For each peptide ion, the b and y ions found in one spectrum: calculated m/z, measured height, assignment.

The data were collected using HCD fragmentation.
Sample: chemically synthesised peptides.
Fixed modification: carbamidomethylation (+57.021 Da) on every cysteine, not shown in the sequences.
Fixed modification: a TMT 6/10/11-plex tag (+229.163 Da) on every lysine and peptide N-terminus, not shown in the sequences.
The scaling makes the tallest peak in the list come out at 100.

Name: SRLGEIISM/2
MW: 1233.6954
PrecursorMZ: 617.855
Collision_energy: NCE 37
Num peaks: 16
150.058 23 y1+
237.090 40 y2+
317.202 2 b1+
322.208 3 b4++
350.174 2 y3+
386.729 100 b5++
443.271 54 b6++
473.303 4 b2+
499.813 51 b7++
543.329 31 b8++
643.409 2 b4+
772.451 59 b5+
885.536 46 b6+
918.508 2 y8+
998.620 15 b7+
1085.652 4 b8+

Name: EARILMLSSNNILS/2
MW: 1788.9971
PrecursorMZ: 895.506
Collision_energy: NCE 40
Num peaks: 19
219.134 4 y2+
359.213 9 b1+
430.250 1 b2+
528.826 9 b7++
572.341 13 b8++
586.351 6 b3+
615.858 23 b9++
672.879 95 b10++
716.403 25 y13++
729.900 100 b11++
786.443 5 b12++
812.519 3 b5+
943.560 9 b6+
1056.644 5 b7+
1143.676 4 b8+
1230.708 5 b9+
1344.751 8 b10+
1431.799 6 y13+
1458.794 9 b11+

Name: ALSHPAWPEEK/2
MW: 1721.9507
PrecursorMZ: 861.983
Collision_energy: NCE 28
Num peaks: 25
301.207 20 b1+
376.276 24 y1+
414.291 27 b2+
496.779 1 b7++
501.323 42 b3+
505.318 17 y2+
543.295 3 y7++
611.825 3 y8++
634.361 3 y3+
638.382 100 b4+
655.341 2 y9++
674.348 1 b10++
711.883 5 y10++
731.414 88 y4+
735.435 3 b5+
806.472 17 b6+
917.493 20 y5+
988.530 9 y6+
992.552 26 b7+
1085.583 88 y7+
1218.647 4 b9+
1222.642 7 y8+
1309.674 9 y9+
1347.689 3 b10+
1422.758 2 y10+